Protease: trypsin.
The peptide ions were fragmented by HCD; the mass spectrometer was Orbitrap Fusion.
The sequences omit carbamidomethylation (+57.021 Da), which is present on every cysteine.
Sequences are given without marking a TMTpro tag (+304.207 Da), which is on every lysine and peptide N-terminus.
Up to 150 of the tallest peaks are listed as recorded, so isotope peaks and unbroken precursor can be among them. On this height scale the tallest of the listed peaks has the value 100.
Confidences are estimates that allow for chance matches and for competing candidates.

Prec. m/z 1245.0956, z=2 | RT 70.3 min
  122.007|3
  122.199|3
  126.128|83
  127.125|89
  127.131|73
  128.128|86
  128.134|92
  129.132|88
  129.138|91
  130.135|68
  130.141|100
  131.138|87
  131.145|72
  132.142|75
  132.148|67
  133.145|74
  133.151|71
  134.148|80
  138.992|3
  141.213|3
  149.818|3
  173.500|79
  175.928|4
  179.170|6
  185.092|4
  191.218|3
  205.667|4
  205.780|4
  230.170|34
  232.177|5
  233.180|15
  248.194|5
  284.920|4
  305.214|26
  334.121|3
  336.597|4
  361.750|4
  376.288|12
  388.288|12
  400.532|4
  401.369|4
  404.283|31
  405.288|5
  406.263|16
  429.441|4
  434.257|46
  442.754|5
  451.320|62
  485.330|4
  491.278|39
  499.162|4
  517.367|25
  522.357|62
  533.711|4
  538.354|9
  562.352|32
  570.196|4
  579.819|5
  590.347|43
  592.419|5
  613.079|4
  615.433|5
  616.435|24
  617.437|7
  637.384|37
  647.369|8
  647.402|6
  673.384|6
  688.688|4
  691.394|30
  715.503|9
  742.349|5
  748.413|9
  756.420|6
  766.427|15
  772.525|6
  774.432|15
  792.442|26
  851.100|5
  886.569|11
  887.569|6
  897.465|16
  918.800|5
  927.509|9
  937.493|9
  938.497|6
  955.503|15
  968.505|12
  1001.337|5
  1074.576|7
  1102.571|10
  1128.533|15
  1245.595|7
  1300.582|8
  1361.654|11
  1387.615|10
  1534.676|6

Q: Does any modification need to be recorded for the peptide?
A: Negative.

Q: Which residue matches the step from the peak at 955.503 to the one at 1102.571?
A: Taking the difference yields 147.068, in agreement with phenylalanine (F), residue mass 147.068.

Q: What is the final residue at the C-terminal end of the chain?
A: Lysine (K)

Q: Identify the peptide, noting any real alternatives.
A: EGVTTYFSGDCAMEDAK, confident, 99%

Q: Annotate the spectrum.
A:
| m/z | ion |
|---|---|
| 126.128 | tag reporter |
| 127.125 | tag reporter |
| 127.131 | tag reporter |
| 128.128 | tag reporter |
| 128.134 | tag reporter |
| 129.132 | tag reporter |
| 129.138 | tag reporter |
| 130.135 | tag reporter |
| 130.141 | tag reporter |
| 131.138 | tag reporter |
| 131.145 | tag reporter |
| 132.142 | tag reporter |
| 132.148 | tag reporter |
| 133.145 | tag reporter |
| 133.151 | tag reporter |
| 134.148 | tag reporter |
| 305.214 | tag ion |
| 406.263 | a1 |
| 434.257 | b1 |
| 451.320 | y1 |
| 491.278 | b2 |
| 522.357 | y2 |
| 562.352 | a3 |
| 590.347 | b3 |
| 637.384 | y3 |
| 673.384 | b4-H2O |
| 691.394 | b4 |
| 748.413 | y4-H2O |
| 766.427 | y4 |
| 774.432 | b5-H2O |
| 792.442 | b5 |
| 897.465 | y5 |
| 927.509 | a6 |
| 937.493 | b6-H2O |
| 938.497 | b6-H2O+i |
| 955.503 | b6 |
| 968.505 | y6 |
| 1074.576 | a7 |
| 1102.571 | b7 |
| 1128.533 | y7 |
| 1300.582 | y9 |
| 1361.654 | b10 |
| 1387.615 | y10 |
| 1534.676 | y11 |

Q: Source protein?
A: Dipeptidyl peptidase 3 (Dpp3, O55096), residues 166 to 182 (not unique: other genes encoding it, 2).